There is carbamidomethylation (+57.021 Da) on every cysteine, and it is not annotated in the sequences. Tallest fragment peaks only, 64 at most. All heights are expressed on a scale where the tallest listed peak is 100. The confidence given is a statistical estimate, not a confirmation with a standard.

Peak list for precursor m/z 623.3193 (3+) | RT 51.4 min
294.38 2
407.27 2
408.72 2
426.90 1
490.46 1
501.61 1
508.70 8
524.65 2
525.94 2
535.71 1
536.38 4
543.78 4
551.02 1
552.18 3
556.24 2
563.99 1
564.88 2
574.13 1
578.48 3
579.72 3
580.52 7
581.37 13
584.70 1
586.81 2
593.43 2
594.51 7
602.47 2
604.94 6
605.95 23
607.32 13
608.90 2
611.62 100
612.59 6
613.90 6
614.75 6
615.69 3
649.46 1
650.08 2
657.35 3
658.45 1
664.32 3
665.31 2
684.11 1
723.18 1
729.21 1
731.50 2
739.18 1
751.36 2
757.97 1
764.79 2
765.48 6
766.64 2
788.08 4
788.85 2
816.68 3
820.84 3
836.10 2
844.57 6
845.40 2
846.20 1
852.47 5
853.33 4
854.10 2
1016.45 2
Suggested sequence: IIQHCSNYSTQELLR(+6), probability 99%
Monoisotopic mass: 1866.9354 Da; Mass error: +0.4 ppm; Intensity explained: 15%; Backbone bonds with an ion: 8 of 14; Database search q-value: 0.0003; Source protein: Dynamin-1-like protein (Dnm1l, Q8K1M6); Position in protein: 442-456; Protein's organism: Mus musculus; Order not shown by the fragments: I1-C5, S6-Y8
Fragment ions:
m/z 508.70: b8++ or y8++
m/z 536.38: y4
m/z 552.18: b9++
m/z 608.90: y10++
m/z 664.32: y5
m/z 731.50: b12++
m/z 765.48: y6
m/z 766.64: y6 iso1
m/z 788.08: b13++
m/z 844.57: b14++
m/z 852.47: y7
m/z 1016.45: b8

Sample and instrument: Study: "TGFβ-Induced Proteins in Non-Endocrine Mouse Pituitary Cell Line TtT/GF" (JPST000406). Material from Mus musculus was analysed. Peptides were generated by digestion with trypsin. These spectra were measured on LTQ Orbitrap. MS2 resolution: low (0.5 m/z tolerance).